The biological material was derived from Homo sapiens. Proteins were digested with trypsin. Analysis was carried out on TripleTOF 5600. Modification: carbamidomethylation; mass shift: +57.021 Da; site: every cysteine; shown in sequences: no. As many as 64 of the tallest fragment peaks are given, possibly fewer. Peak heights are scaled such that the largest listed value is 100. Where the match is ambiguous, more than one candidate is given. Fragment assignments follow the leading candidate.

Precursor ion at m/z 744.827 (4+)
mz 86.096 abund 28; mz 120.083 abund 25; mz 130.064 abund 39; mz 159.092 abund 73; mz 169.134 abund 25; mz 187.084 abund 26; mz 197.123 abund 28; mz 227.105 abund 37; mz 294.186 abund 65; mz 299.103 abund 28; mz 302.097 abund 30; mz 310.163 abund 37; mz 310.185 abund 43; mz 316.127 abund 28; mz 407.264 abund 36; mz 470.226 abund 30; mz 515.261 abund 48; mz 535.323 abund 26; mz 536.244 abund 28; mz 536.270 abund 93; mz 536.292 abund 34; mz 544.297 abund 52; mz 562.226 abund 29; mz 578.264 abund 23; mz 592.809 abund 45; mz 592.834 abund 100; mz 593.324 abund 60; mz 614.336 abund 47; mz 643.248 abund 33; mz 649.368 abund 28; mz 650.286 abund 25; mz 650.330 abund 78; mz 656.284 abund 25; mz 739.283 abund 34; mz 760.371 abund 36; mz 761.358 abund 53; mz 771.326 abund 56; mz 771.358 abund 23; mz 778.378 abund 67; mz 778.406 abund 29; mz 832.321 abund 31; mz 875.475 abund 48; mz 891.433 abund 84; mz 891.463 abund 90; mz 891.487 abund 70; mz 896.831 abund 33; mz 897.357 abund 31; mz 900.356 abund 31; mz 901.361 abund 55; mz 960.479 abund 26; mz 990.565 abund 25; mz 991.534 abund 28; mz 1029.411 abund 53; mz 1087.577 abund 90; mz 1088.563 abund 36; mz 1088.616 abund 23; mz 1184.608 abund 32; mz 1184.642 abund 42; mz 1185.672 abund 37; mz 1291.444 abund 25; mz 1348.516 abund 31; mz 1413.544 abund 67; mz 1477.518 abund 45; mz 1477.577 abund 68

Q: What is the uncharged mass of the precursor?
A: Applying (m/z − 1.00728) × 4 yields 2975.279 Da.

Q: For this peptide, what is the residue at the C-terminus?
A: Lysine [K].

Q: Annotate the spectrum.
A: y4 (536.270), y6 (778.378), y7 (891.463), y9 (1087.577), y9 2+ (544.297), y10 (1184.642), y10 2+ (592.809), y21 4+ (656.284), b4 (470.226), b6 (771.326), b7 (900.356), b8 (1029.411), b11 (1348.516), b12 (1477.518), b12 2+ (739.283), b13 2+ (832.321), b14 2+ (896.831), y6-H2O (760.371), y6-NH3 (761.358), b4-NH3 2+ (227.105), b12-CH4SO (1413.544), int. DGE (302.097), int. PPVI (407.264), int. PPVIQ (535.323), int. PPVIQN (649.368), Imm-L/I (86.096), Imm-W (159.092)

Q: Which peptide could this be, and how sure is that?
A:
1. KPEDWDEEM[Oxidation]DGEWEPPVIQNPEYK [high]